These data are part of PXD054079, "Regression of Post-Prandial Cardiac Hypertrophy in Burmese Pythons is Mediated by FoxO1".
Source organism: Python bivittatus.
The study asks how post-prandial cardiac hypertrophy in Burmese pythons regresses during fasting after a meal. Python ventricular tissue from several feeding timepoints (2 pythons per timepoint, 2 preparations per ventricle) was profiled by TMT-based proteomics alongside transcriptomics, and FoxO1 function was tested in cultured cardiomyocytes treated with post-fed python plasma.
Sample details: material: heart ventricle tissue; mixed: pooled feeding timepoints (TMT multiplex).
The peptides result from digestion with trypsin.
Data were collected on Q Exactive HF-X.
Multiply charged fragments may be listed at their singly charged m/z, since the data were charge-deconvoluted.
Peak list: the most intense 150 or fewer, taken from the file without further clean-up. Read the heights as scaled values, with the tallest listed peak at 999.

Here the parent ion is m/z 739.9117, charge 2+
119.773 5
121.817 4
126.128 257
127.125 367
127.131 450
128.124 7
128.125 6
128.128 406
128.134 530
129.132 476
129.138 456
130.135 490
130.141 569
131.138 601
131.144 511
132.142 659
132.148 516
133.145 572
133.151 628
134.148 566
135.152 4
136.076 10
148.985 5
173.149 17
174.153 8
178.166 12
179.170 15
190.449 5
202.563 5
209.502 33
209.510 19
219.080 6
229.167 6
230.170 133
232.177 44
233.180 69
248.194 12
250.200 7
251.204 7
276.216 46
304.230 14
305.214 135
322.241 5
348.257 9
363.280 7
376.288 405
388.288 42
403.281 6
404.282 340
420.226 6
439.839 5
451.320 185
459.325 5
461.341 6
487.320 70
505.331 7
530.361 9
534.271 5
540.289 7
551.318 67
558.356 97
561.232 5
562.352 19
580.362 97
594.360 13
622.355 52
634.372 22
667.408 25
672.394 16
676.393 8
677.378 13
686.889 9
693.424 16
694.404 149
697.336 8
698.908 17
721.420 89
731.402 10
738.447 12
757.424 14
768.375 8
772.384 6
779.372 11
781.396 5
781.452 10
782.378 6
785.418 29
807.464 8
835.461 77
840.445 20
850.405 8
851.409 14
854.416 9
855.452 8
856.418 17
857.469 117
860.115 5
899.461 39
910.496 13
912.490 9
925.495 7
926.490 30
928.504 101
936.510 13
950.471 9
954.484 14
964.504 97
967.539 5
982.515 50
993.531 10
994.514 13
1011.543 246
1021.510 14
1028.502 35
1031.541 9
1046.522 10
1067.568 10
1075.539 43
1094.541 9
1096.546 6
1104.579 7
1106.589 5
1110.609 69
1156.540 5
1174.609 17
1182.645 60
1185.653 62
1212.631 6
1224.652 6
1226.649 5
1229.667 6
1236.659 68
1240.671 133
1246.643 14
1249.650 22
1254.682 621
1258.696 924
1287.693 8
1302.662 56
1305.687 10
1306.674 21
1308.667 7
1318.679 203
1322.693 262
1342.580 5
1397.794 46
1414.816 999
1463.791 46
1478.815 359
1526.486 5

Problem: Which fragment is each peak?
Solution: y1+ +K(+304.21) at 451.320, y2+ +E at 580.362, y3+ +N at 694.404, y4+ +Y at 857.469, y5+ +A at 928.504, y6+ +M(+15.99) at 1075.539, b1+ +(+304.21)-V at 404.282, b2+ +M(+15.99) at 551.318, b3+ +A at 622.355, b4+ +Y at 785.418, b5+ +N at 899.461, b6+ +E at 1028.502, y2-H2O+ at 562.352, y3-H2O+ at 676.393, y3-NH3+ at 677.378, y4-NH3+ at 840.445, y5-H2O+ at 910.496, y6-CH4SO+ at 1011.543, b2-CH4SO+ at 487.320, b3-CH4SO+ at 558.356, b4-CH4SO+ at 721.420, b5-CH4SO+ at 835.461, b6-CH4SO+ at 964.504, a1+ at 376.288, a3+ at 594.360, a4+ at 757.424, precursor-NH3++ at 731.402, precursor+ at 1478.815, imm. Y at 136.076, whole tag at 305.214, tag reporter at 126.128, tag reporter at 127.125, tag reporter at 127.131, tag reporter at 128.124, tag reporter at 128.125, tag reporter at 128.128, tag reporter at 128.134, tag reporter at 129.132, tag reporter at 129.138, tag reporter at 130.135, tag reporter at 130.141, tag reporter at 131.138, tag reporter at 131.144, tag reporter at 132.142, tag reporter at 132.148, tag reporter at 133.145, tag reporter at 133.151, tag reporter at 134.148, tag reporter at 135.152

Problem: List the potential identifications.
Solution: (+304.21)-VM(+15.99)AYNEK(+304.21)
Match confidence: 99%

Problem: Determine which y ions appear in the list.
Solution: y1, y2, y3, y4, y5 and y6.